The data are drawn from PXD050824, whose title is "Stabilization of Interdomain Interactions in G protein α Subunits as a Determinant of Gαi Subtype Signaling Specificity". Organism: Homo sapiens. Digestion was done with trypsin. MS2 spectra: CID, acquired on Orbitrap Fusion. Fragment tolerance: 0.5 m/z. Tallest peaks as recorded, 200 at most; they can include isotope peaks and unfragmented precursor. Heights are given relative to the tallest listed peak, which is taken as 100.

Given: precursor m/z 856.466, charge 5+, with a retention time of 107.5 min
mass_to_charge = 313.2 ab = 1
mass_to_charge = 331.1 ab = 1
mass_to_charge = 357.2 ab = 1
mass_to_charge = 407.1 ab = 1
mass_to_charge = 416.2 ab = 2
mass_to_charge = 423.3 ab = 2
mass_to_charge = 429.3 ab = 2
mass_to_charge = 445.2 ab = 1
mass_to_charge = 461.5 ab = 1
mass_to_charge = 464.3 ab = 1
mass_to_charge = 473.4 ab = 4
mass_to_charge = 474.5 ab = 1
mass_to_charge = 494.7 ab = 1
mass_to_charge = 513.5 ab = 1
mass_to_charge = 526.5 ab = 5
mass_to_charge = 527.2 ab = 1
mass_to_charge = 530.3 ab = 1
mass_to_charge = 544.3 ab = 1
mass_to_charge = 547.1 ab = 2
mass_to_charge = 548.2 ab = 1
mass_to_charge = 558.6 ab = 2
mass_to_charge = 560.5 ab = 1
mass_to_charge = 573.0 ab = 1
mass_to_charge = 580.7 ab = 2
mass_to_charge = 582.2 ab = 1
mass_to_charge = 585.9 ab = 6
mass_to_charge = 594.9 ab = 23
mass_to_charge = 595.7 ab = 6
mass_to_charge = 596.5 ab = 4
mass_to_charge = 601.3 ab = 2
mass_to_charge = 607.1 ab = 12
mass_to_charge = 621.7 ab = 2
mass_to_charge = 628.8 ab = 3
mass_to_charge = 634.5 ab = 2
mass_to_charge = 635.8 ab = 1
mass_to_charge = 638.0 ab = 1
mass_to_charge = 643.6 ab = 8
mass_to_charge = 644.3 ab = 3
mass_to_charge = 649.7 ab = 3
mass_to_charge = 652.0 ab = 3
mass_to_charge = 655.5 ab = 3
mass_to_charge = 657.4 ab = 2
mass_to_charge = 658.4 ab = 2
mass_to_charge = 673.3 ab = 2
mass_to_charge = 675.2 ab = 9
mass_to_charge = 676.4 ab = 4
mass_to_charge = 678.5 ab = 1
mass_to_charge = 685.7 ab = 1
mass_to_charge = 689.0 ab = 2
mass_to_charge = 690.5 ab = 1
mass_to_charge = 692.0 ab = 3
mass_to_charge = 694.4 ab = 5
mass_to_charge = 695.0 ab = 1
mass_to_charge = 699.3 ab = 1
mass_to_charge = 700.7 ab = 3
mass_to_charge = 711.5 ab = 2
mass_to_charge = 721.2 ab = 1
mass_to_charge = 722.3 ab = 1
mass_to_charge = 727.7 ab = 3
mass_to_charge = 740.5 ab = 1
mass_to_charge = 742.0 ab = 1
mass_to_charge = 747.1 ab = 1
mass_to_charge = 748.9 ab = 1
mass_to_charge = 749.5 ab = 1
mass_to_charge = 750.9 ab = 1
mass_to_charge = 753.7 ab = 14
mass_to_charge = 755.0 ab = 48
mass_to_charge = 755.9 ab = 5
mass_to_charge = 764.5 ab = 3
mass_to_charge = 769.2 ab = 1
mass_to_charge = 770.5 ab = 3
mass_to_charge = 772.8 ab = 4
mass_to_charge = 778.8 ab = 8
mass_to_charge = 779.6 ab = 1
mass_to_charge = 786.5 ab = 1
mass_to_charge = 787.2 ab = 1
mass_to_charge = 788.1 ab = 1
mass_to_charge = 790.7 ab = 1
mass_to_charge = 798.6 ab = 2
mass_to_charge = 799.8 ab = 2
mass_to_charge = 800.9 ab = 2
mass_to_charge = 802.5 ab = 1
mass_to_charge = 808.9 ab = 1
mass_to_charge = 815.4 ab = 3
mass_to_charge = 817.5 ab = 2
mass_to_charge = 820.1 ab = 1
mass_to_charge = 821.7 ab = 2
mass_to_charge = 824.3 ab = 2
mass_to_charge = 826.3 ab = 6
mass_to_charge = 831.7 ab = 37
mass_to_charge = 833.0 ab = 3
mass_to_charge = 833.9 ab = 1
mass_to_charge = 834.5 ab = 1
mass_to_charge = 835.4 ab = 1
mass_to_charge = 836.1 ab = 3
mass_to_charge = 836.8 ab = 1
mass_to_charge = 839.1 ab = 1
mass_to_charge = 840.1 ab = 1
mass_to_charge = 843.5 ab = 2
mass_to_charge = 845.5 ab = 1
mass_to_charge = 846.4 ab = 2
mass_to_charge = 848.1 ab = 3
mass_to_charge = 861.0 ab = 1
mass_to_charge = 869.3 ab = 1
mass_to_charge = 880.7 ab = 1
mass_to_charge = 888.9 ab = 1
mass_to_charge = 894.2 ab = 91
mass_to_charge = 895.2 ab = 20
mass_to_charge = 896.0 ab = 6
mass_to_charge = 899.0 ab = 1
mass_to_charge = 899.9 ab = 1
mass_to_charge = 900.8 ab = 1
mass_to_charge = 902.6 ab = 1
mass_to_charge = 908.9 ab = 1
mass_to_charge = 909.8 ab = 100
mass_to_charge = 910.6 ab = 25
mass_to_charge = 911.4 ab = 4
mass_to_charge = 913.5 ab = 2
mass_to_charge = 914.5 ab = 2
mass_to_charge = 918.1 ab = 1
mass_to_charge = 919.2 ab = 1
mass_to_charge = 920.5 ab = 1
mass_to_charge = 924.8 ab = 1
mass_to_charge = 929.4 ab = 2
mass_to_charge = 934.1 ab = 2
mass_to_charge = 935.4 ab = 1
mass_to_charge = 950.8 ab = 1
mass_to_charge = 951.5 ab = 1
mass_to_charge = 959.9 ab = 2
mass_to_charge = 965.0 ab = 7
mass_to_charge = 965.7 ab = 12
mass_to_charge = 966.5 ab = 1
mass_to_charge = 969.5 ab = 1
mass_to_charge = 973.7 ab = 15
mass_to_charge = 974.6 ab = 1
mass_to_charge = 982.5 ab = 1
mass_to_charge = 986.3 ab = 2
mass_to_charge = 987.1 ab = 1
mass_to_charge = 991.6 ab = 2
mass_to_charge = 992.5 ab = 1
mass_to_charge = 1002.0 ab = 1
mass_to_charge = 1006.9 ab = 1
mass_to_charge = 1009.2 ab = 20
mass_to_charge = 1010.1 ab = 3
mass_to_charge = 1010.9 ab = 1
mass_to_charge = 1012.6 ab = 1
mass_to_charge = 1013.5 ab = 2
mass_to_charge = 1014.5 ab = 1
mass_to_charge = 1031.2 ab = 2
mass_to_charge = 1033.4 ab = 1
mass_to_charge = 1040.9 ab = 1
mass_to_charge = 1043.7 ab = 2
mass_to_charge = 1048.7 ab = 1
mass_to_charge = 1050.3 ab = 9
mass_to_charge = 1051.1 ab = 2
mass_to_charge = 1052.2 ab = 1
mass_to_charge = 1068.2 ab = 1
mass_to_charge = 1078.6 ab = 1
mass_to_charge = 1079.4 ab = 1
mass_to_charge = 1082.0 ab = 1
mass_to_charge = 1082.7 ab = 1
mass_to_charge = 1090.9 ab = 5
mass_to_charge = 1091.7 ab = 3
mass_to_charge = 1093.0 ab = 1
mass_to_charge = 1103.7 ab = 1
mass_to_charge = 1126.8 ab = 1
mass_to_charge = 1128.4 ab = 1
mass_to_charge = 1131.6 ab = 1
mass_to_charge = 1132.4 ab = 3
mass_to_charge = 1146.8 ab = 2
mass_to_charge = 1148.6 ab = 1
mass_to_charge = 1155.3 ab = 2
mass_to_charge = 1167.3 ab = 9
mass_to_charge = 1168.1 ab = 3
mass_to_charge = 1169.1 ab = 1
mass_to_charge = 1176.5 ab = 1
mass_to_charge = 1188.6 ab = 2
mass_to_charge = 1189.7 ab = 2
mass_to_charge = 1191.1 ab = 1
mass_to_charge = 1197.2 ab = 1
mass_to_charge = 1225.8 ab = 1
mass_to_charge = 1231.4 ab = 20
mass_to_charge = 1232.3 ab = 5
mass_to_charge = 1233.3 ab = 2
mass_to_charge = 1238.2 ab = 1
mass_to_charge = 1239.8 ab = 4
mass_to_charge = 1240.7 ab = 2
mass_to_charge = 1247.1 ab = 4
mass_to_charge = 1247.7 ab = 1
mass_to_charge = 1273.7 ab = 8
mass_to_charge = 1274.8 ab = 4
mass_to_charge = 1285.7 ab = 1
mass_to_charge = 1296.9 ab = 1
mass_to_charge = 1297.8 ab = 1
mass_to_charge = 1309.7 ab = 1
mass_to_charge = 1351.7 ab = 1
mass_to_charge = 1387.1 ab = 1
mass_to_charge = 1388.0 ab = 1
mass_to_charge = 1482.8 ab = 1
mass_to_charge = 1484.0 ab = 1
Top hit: (tmt)-RYEPIQATPPPPPLPSQYAQPSQPVTSASLHIHSK(tmt) (0.90)
Modifications: a TMT 6/10/11-plex tag on the N-terminus and a TMT 6/10/11-plex tag on K35
Elemental formula: C189[13C]8H307N49[15N]2O55
Monoisotopic mass: 4277.3003 Da
Cleavages seen: 8 of 34
Protein: Tight junction protein 1 (TJP1, Q07157)
Location: 1418-1452
Species: Homo sapiens
Observed mass: 4277.294 Da
Residues whose order the peaks leave open: R1-T8, P11-L14, P15-Q17, P21-Q23, P24-K35
Interpreted peaks: 594.9 = b(8)^2+, 692.0 = b(10)^2+, 753.7 = y(12)^2+, 831.7 = y(21)^3+, 894.2 = b(14)^2+, 909.8 = y(15)^2+, 973.7 = y(16)^2+, 1009.2 = y(17)^2+, 1050.3 = b(17)^2+, 1090.9 = y(18)^2+, 1167.3 = b(19)^2+, 1231.4 = b(20)^2+